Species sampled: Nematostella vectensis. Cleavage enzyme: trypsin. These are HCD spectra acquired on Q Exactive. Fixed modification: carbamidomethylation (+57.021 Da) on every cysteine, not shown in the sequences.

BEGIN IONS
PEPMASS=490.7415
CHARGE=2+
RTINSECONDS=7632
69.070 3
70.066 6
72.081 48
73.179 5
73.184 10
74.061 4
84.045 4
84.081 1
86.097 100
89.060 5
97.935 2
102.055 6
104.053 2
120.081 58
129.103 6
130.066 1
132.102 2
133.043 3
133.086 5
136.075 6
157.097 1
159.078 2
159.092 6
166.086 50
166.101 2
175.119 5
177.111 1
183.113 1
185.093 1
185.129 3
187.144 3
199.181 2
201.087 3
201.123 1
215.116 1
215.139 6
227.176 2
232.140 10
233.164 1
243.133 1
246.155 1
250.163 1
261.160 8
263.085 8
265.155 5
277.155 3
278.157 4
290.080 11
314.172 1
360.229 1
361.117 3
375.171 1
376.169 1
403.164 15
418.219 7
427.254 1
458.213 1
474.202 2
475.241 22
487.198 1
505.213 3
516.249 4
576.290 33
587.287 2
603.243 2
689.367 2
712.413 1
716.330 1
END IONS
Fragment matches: {"y1": 166.086, "y2": 265.155, "b2": 290.080, "b3": 403.164, "b4": 516.249, "b5": 587.287, "b6": 716.330, "a1": 133.043, "a3": 375.171, "int(LA)": 185.129, "int(LL-CO)": 199.181, "int(AE)": 201.087, "int(EL-CO)": 215.139, "int(LL)": 227.176, "int(EL)": 243.133, "int(LAE)": 314.172, "int(ELLA)": 427.254, "imm. V": 72.081, "imm. E-H2O": 84.045, "imm. L/I": 86.097, "imm. E": 102.055, "imm. F": 120.081}
Peptide: CELLAEVF [95%]
Elemental formula: C44H69N9O14S
Monoisotopic mass: 979.4685 Da
Mass error: -0.0 ppm
Intensity explained: 62%
Cleavages seen: 6 of 7
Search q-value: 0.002
Species: Nematostella vectensis
Neutral mass: 979.468 Da